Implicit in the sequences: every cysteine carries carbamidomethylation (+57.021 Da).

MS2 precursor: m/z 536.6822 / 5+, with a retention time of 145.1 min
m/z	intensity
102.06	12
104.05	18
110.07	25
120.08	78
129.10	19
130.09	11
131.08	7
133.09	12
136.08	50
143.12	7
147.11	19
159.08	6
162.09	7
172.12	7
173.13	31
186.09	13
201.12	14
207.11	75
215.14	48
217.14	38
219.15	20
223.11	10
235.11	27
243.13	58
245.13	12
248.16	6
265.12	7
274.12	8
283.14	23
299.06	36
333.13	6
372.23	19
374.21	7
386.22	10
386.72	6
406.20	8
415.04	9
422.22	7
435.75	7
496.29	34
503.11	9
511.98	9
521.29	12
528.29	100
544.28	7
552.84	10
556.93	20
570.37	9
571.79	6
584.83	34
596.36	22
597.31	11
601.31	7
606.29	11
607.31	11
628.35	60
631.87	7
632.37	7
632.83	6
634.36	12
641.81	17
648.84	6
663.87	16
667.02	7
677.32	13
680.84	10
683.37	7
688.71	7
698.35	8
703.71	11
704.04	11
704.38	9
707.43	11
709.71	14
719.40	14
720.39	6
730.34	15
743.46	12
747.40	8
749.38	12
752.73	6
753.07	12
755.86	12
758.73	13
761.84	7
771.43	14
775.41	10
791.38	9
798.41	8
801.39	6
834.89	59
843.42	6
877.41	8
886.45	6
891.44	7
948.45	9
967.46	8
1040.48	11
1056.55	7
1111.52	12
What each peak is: 102.06 E immonium | 104.05 M immonium | 110.07 H immonium | 120.08 F immonium | 129.10 y1-18 | 130.09 y1-17 | 131.08 AS-28 internal | 136.08 Y immonium | 147.11 y1 | 159.08 AS internal | 173.13 SI-28 internal | 186.09 GQ internal | 201.12 SI internal | 215.14 a2 | 243.13 b2 | 386.22 y6(2+) | 406.20 b3 | 422.22 GQVH internal | 435.75 y7(2+) | 496.29 y9-64(2+) | 521.29 y4 | 528.29 y9(2+) | 552.84 y10-64(2+) | 570.37 y5-64 | 584.83 y10(2+) | 596.36 y11-64(2+) | 606.29 b9(2+) | 628.35 y11(2+) | 631.87 y12-64(2+) | 632.37 y12-64(2+) M+1 | 634.36 y5 | 641.81 b10(2+) | 663.87 y12(2+) | 677.32 b11(2+) | 707.43 y6-64 | 709.71 y19(3+) | 758.73 y20(3+) | 771.43 y6 | 967.46 b7
Interpretation: LEYFEERPFAAASIGQVHLARM(ox)K
Confidence: firm, 99%
Other possibilities: none in contention
Elemental formula: C121H187N33O34S
Mass error: +4.0 ppm
Explained intensity: 53%
Residues the ladder does not order: L1-E2, E5-R7, P8-F9, G15-Q16, A20-M22

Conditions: This one is from Homo sapiens. Proteins were digested with trypsin. Method used for fragmentation: HCD.